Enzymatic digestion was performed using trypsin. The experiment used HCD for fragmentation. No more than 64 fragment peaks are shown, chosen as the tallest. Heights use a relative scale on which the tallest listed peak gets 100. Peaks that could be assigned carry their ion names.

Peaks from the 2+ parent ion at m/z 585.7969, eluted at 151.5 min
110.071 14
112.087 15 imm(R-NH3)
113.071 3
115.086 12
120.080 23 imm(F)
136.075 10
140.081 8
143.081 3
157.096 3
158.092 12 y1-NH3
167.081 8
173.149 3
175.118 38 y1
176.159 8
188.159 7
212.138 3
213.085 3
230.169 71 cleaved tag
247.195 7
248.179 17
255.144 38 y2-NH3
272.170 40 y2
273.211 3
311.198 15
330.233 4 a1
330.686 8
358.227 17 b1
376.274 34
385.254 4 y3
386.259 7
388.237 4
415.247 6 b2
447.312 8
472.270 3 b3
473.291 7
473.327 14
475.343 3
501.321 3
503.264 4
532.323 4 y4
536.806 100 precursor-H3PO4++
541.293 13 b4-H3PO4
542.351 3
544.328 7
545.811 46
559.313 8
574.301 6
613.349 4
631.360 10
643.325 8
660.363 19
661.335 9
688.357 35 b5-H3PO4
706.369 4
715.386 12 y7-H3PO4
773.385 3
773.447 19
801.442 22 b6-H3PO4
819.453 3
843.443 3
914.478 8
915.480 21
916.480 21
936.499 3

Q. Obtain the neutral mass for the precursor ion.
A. Computed: 1169.579 Da. Method: (m/z − 1.00728) × 2.

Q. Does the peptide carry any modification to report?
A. Yes, this peptide has a TMT 6/10/11-plex tag on the N-terminus and phosphorylation on S4.

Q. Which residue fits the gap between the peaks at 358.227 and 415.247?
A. Here the gap is 57.020, a match for glycine (G) with its residue mass of 57.021.

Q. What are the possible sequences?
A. [TMT6plex]-QGGS[Phospho]FLPR
Est. probability: 0.99